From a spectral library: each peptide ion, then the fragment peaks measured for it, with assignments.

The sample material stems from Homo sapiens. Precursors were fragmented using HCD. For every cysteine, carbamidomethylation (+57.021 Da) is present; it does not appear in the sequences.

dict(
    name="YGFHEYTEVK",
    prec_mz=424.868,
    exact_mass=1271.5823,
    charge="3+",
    mzs=[102.055, 107.049, 110.071, 119.049, 120.081, 129.102, 130.086, 136.076, 147.044, 147.113, 148.075, 177.102, 193.097, 201.123, 228.170, 231.097, 239.114, 246.181, 247.107, 249.098, 257.138, 265.118, 267.108, 285.134, 324.145, 342.156, 344.211, 357.213, 375.223, 376.151, 385.167, 394.160, 412.161, 414.176, 443.204, 444.214, 453.221, 466.244, 471.198, 476.271, 477.222, 487.180, 505.204, 513.209, 522.789, 523.203, 526.755, 537.748, 546.260, 555.266, 606.268, 634.261, 639.334, 642.250, 660.263, 717.299, 735.308, 750.364, 759.330, 768.376, 846.339, 864.352, 905.435, 963.415],
    intensities=[0.047, 0.017, 0.224, 0.192, 0.079, 0.154, 0.138, 1.000, 0.151, 0.202, 0.020, 0.061, 0.018, 0.013, 0.019, 0.031, 0.021, 0.171, 0.018, 0.015, 0.012, 0.013, 0.053, 0.039, 0.073, 0.083, 0.013, 0.035, 0.018, 0.023, 0.016, 0.016, 0.011, 0.013, 0.016, 0.013, 0.228, 0.012, 0.062, 0.052, 0.011, 0.011, 0.015, 0.013, 0.013, 0.012, 0.035, 0.030, 0.014, 0.141, 0.015, 0.038, 0.060, 0.014, 0.041, 0.026, 0.021, 0.018, 0.019, 0.095, 0.036, 0.041, 0.039, 0.016],
    annotation=["imm. E", "", "imm. H", "", "imm. F", "y1-18", "y1-17", "imm. Y", "", "y1", "", "", "a2", "", "y2-18", "internal-TE", "internal-HE-28", "y2", "internal-YT-18", "internal-HE-18", "internal-FH-28", "internal-YT", "internal-HE", "internal-FH", "", "internal-GFH", "", "y3-18", "y3", "internal-EYT-18", "", "internal-EYT", "", "internal-FHE", "", "y7-18^2", "y7^2", "", "internal-GFHE", "y4", "", "", "b8-18^2", "", "", "internal-EYTE", "y8^2", "", "y9-18^2", "y9^2", "a5", "b5", "y5", "", "", "", "", "y6-18", "", "y6", "", "", "y7", ""]
)
How sure: 99%